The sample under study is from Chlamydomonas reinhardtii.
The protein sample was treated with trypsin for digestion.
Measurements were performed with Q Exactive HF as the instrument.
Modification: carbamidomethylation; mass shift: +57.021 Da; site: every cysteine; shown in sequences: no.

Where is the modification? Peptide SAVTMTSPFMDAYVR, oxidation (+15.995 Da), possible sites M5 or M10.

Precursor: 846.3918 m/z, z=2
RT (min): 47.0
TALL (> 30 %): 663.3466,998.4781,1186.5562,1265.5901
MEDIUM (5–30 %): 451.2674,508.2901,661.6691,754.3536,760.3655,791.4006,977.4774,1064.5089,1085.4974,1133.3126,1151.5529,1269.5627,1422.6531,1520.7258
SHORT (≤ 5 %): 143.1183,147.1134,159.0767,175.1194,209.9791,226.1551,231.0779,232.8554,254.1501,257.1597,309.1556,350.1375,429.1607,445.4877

Ion evidence (y6 at 754.3536, y8 at 998.4781 and y10 at 1186.5562) fits M5, not M10. SAVTM(ox)TSPFMDAYVR, with M5 as the site.

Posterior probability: 99%
Assignments: 159.0767 [b2]; 175.1194 [y1]; 257.1597 [y2-NH3]; 350.1375 [internal-TM(ox)T]; 508.2901 [y4]; 754.3536 [y6]; 998.4781 [y8]; 1186.5562 [y10]